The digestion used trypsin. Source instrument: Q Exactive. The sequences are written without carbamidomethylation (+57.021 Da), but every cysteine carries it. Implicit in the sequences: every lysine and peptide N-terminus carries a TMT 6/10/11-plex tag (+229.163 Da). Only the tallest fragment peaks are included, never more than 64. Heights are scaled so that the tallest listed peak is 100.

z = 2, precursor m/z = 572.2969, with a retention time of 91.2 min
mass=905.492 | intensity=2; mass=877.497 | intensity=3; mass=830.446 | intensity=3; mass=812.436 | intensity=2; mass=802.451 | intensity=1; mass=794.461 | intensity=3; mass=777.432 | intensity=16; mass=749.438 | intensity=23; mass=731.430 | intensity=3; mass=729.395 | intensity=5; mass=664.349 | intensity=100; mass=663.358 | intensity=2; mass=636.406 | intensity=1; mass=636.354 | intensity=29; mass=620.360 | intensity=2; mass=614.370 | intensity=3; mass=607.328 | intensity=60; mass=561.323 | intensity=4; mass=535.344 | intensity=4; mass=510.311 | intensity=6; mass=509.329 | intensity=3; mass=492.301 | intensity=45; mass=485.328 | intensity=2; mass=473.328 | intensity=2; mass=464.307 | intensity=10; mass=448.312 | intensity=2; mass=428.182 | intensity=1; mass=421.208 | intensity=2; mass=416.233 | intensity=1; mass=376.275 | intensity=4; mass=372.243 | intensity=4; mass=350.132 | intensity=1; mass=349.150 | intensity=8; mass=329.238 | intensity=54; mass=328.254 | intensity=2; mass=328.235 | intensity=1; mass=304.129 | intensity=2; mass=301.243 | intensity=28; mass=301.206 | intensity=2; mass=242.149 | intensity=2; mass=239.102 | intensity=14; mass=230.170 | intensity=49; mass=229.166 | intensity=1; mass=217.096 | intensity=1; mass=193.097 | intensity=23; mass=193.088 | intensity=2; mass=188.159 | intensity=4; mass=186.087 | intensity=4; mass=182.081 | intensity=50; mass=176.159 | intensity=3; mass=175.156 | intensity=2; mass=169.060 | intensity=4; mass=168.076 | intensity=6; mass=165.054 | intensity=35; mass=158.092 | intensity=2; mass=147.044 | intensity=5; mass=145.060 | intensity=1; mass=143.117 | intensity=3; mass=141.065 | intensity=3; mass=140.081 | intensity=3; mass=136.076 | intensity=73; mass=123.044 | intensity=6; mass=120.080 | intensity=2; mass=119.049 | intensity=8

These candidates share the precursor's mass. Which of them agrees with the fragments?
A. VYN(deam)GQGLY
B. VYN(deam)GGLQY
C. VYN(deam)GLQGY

Pick C, VYN(deam)GLQGY. Matches (b and y ions) = 5 for A, 5 for B and 8 for C.

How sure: secure
Peak labels: 136.076 is Imm-Y, 158.092 is int(QG-CO), 182.081 is y1+, 186.087 is int(QG), 230.170 is tag ion, 239.102 is y2+, 242.149 is int(LQ), 301.243 is a1+, 329.238 is b1+, 349.150 is y3-H2O+, 350.132 is y3-NH3+, 464.307 is a2+, 492.301 is b2+, 607.328 is b3+, 636.354 is a4+, 664.349 is b4+, 749.438 is a5+, 777.432 is b5+, 877.497 is a6+, 905.492 is b6+